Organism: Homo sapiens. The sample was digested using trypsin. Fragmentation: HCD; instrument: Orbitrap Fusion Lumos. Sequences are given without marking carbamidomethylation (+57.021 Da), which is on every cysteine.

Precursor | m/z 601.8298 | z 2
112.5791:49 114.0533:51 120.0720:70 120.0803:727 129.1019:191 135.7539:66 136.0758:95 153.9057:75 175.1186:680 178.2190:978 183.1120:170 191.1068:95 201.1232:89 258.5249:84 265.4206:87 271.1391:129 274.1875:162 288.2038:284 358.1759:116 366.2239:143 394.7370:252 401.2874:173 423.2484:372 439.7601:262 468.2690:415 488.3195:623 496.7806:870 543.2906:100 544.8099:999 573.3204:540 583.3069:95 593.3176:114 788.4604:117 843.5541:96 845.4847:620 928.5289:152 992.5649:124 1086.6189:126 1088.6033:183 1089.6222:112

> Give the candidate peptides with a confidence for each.
1. [Gln->pyro-Glu]-QVFK[GG]DSLIR, probability 0.99

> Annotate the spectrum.
120.0803 = Imm-F, 175.1186 = y1+, 183.1120 = a2+, 201.1232 = internal SL, 288.2038 = y2+, 358.1759 = b3+, 401.2874 = y3+, 423.2484 = y6++, 488.3195 = y4+, 496.7806 = y7++, 593.3176 = parent-NH3++, 845.4847 = y6+

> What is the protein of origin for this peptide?
DNA excision repair protein ERCC-6-like (ERCC6L, Q2NKX8), residues 598 to 606.

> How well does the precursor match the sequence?
Error -0.4 ppm vs. calculated m/z 601.8300.

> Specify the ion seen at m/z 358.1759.
For m/z 358.1759, the assignment is b3+: the first 3 residues (QVF), charge 1+.

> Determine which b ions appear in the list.
b3.